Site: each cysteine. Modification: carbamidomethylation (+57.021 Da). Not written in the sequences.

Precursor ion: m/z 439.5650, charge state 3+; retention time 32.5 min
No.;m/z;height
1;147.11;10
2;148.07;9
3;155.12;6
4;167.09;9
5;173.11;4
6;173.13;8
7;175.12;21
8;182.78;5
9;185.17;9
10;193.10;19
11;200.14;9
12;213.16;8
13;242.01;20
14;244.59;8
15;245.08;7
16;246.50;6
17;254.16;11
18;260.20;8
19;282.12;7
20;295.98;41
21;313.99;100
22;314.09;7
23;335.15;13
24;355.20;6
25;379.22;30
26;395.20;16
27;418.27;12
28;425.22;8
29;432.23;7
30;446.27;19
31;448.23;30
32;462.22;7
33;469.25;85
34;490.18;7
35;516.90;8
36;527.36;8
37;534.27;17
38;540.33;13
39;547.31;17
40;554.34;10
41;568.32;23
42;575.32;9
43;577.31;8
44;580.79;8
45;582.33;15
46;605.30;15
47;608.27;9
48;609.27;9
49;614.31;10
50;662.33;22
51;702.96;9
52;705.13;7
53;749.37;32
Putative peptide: RPTNVSDEGTLK [near certain]
Modifications: none
Formula: C54H93N17O21
Mass error: -0.0 ppm
Intensity explained: 30%
Bond coverage: 10 of 11
Fragment annotation: [(147.11, "y1"), (260.20, "y2"), (418.27, "y4"), (547.31, "y5"), (662.33, "y6"), (749.37, "y7"), (580.79, "y11 2+"), (254.16, "b2"), (355.20, "b3"), (469.25, "b4"), (568.32, "b5"), (540.33, "a5")]

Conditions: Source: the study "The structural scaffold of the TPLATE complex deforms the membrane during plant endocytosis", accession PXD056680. Sampled organism(s): Arabidopsis thaliana. Enzyme: trypsin.